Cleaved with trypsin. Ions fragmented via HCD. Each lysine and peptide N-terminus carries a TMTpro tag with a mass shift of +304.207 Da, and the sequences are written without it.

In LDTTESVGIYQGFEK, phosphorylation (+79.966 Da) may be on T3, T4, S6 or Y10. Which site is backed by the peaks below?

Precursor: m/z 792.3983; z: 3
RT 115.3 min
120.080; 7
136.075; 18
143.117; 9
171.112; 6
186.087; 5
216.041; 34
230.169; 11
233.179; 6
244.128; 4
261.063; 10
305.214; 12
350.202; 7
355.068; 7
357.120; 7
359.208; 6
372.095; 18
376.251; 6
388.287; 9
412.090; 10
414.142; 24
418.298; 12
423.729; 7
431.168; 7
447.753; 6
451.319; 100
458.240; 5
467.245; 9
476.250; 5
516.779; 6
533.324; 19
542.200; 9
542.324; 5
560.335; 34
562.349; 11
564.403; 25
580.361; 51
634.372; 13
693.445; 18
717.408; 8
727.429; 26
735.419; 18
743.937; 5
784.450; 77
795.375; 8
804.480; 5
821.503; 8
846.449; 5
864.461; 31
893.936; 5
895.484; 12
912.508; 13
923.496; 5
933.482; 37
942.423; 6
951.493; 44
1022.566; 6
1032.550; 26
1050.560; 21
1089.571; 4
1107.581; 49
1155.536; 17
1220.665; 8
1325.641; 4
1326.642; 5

A fit to b6 at 951.493, b7 at 1050.560 and b8 at 1107.581 is obtained with Y10 and not with S6. The site that agrees with b5 at 864.461, b6 at 951.493 and b8 at 1107.581 is Y10 and not T4. Checked against b5 at 864.461, b6 at 951.493 and b8 at 1107.581: Y10 fits, no fit for T3. The modified site is Y10, giving LDTTESVGIY(ph)QGFEK.

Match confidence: 90%
Annotation: imm F 120.080, imm Y 136.075, int. GI-CO 143.117, int. GI 171.112, int. QG 186.087, imm Y(ph) 216.041, int. SVG 244.128, intact tag 305.214, int. IY(ph) 357.120, int. Y(ph)Q 372.095, int. GIY(ph) 414.142, b1 418.298, y5-H2O 2+ 447.753, y1 451.319, b2 533.324, int. GIY(ph)Q 542.200, y2-H2O 562.349, y2 580.361, b3 634.372, b4-H2O 717.408, y3 727.429, b4 735.419, y4 784.450, b5-H2O 846.449, b5 864.461, y5-NH3 895.484, y5 912.508, a6 923.496, b6-H2O 933.482, b6 951.493, a7 1022.566, b7-H2O 1032.550, b7 1050.560, b8-H2O 1089.571, b8 1107.581, y6 1155.536, b9 1220.665, y8 1325.641, y8 isotope 1326.642